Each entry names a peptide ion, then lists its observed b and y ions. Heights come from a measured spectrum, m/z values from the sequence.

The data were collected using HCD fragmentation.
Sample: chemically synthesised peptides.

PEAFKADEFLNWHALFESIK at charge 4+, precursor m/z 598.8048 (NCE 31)
147.113  0.73 "y1+"
227.103  0.54 "b2+"
260.197  0.18 "y2+"
298.140  0.30 "b3+"
322.674  0.10 "b6++"
347.229  0.31 "y3+"
380.187  0.31 "b7++"
444.709  0.04 "b8++"
445.208  0.24 "b4+"
472.764  0.40 "y8++"
476.271  0.10 "y4+"
518.243  0.06 "b9++"
529.253  0.29 "b13+++"
552.932  0.30 "b14+++"
565.803  0.14 "y9++"
573.303  0.11 "b5+"
574.785  0.04 "b10++"
590.626  0.12 "b15+++"
622.825  0.23 "y10++"
623.340  0.45 "y5+"
631.806  0.10 "b11++"
639.649  0.03 "b16+++"
644.340  0.15 "b6+"
650.004  0.22 "y16+++"
679.367  0.22 "y11++"
682.663  0.11 "b17+++"
699.026  0.13 "y17+++"
722.705  0.53 "y18+++"
736.424  0.48 "y6+"
752.901  0.31 "y12++"
759.367  0.11 "b7+"
765.720  0.52 "y19+++"
793.375  0.05 "b13++"
807.461  1.00 "y7+"
817.422  0.19 "y13++"
828.894  0.18 "b14++"
874.936  0.24 "y14++"
885.436  0.19 "b15++"
888.410  0.07 "b8+"
910.454  0.37 "y15++"
944.520  0.32 "y8+"
958.970  0.09 "b16++"
974.502  0.09 "y16++"
1023.491  0.12 "b17++"
1035.478  0.09 "b9+"
1067.007  0.09 "b18++"
1130.599  0.11 "y9+"
1148.562  0.09 "b10+"
1244.642  0.09 "y10+"
1262.605  0.03 "b11+"

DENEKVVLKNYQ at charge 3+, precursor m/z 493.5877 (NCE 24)
147.076  0.21 "y1+"
245.077  0.33 "b2+"
308.632  0.04 "b5++"
310.140  0.05 "y2+"
333.184  0.13 "y5++"
358.167  0.09 "b6++"
359.120  0.03 "b3+"
382.719  0.13 "y6++"
407.701  0.13 "b7++"
424.183  0.04 "y3+"
432.253  0.01 "y7++"
464.243  0.03 "b8++"
488.162  0.14 "b4+"
496.300  0.05 "y8++"
528.290  0.01 "b9++"
552.278  0.33 "y4+"
560.822  0.06 "y9++"
585.312  0.06 "b10++"
616.257  0.21 "b5+"
617.843  1.00 "y10++"
665.362  0.85 "y5+"
666.843  0.18 "b11++"
682.364  0.05 "y11++"
715.326  0.65 "b6+"
764.430  0.23 "y6+"
814.394  0.18 "b7+"
863.499  0.04 "y7+"
927.478  0.05 "b8+"

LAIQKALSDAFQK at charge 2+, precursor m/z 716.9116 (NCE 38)
147.113  0.41 "y1+"
185.128  1.00 "b2+"
275.171  0.31 "y2+"
298.213  0.23 "b3+"
422.240  0.30 "y3+"
426.271  0.06 "b4+"
470.777  0.03 "b9++"
493.277  0.36 "y4+"
554.366  0.07 "b5+"
568.309  0.05 "y10++"
608.304  0.15 "y5+"
624.851  0.03 "y11++"
625.403  0.22 "b6+"
695.336  0.37 "y6+"
738.487  0.05 "b7+"
808.420  0.33 "y7+"
879.457  0.70 "y8+"
940.546  0.05 "b9+"
1007.552  0.47 "y9+"
1011.583  0.08 "b10+"
1135.611  0.11 "y10+"
1158.652  0.04 "b11+"
1248.695  0.05 "y11+"

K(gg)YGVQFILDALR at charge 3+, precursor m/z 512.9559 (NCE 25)
175.119  0.02 "y1+"
288.203  0.02 "y2+"
294.179  0.07 "y5++"
345.682  0.08 "b5++"
350.721  0.04 "y6++"
359.240  0.10 "y3+"
406.208  0.02 "b2+"
419.216  0.12 "b6++"
424.255  0.02 "y7++"
463.230  0.02 "b3+"
474.267  0.45 "y4+"
475.758  0.06 "b7++"
562.298  0.11 "b4+"
587.351  1.00 "y5+"
690.357  0.30 "b5+"
700.435  0.22 "y6+"
837.425  0.61 "b6+"
847.504  0.17 "y7+"
950.509  0.14 "b7+"

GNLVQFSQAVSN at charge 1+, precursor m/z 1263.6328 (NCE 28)
172.072  0.08 "b2+"
220.093  0.07 "y2+"
285.156  0.53 "b3+"
384.224  0.35 "b4+"
390.198  0.05 "y4+"
512.283  0.26 "b5+"
518.257  0.13 "y5+"
605.289  0.18 "y6+"
659.351  0.41 "b6+"
746.383  0.26 "b7+"
752.357  0.23 "y7+"
874.442  0.28 "b8+"
880.416  0.21 "y8+"
945.479  1.00 "b9+"
1044.547  0.63 "b10+"
1131.579  0.19 "b11+"

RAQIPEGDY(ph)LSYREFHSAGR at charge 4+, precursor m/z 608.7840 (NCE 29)
178.606  0.02 "b3++"
264.138  0.04 "y5++"
283.674  0.10 "b5++"
303.178  0.02 "y3+"
337.672  0.09 "y6++"
356.204  0.43 "b3+"
390.210  0.16 "y4+"
402.193  0.02 "y7++"
441.558  0.02 "y11+++"
469.288  1.00 "b4+"
522.568  0.04 "y12+++"
560.910  0.04 "y13+++"
561.776  0.07 "y9++"
579.918  0.31 "y14+++"
605.292  0.24 "y10++"
655.283  0.66 "y16+++"
661.834  0.14 "y11++"
695.383  0.14 "b6+"
752.405  0.03 "b7+"
783.348  0.18 "y12++"
840.862  0.08 "y13++"
867.432  0.09 "b8+"
869.373  0.51 "y14++"
879.896  0.10 "b14++"
933.894  0.27 "y15++"
953.430  0.08 "b15++"
982.420  0.32 "y16++"